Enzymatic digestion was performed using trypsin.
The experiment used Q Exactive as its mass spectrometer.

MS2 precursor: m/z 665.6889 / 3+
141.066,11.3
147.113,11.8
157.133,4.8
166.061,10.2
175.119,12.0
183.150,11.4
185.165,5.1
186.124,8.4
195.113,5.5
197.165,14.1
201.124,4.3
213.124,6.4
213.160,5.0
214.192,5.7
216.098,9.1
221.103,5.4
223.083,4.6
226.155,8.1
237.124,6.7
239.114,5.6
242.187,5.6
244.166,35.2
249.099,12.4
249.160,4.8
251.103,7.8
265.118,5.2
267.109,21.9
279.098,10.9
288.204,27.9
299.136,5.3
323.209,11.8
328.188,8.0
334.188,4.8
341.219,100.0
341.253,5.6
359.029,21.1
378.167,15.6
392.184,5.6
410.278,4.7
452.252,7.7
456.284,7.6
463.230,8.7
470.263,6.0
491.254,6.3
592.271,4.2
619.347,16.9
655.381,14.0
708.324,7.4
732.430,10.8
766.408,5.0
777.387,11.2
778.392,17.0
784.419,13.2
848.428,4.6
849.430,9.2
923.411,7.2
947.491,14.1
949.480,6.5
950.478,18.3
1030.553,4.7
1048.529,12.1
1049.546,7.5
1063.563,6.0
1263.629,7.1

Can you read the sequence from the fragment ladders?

Precursor (3+) at m/z 665.6889: neutral mass 1994.045 Da.

y series from the C-terminal end, starting value H2O + H+ (19.018):
y1 147.113: +128.095 = K
y2 244.166: +97.053 = P
y3 341.219: +97.053 = P
y4 470.263: +129.044 = E
y6 655.381: +185.118 = possibly G + K
y7 784.419: +129.038 = E
y8 947.491: +163.072 = Y
y9 1048.529: +101.038 = T
y11 1263.629: +215.100 = possibly N + T, or Q + S
The gap from the last y ion to the whole peptide (MH+) is 731.42, which corresponds to residues not identified by this step

b fragments, read from the N-terminus, starting with one proton (1.007):
b2 242.187: +241.180 = possibly K + L/I
b3 341.253: +99.066 = V
b4 456.284: +115.031 = D
b5 619.347: +163.063 = Y
b6 732.430: +113.083 = L/I

Combined: [gap 241.180]VDYL[gap 215.100]TYE[gap 185.118]EPPK. These steps give only the mass of each gap. Leu and Ile weigh the same, so both are written L.

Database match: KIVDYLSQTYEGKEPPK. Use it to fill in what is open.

241.180 = KI (calculated 241.179)
215.100 = SQ (calculated 215.091)
185.118 = GK (calculated 185.116)
The peptide's calculated mass is 1994.036 Da.

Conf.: near certain
Annotated peaks: 147.11 [y1+]; 185.17 [int(IV-CO)]; 186.12 [int(GK)]; 195.11 [int(PP)]; 201.12 [int(LS)]; 213.16 [int(IV)]; 214.19 [a2+]; 216.10 [int(SQ)]; 226.16 [y2-H2O+]; 237.12 [int(TY-CO)]; 242.19 [b2+]; 244.17 [y2+]; 251.10 [int(DY-CO)]; 265.12 [int(TY)]; 279.10 [int(DY)]; 323.21 [y3-H2O+]; 328.19 [y6++]; 341.22 [y3+]; 341.25 [b3+]; 378.17 [int(VDY)]; 392.18 [int(DYL)]; 452.25 [y4-H2O+]; 456.28 [b4+]; 470.26 [y4+]; 491.25 [int(IVDY)]; 619.35 [b5+]; 655.38 [y6+]; 732.43 [b6+]; 766.41 [y7-H2O+]; 784.42 [y7+]; 947.49 [y8+]; 1030.55 [b9-H2O+]; 1048.53 [y9+]; 1263.63 [y11+]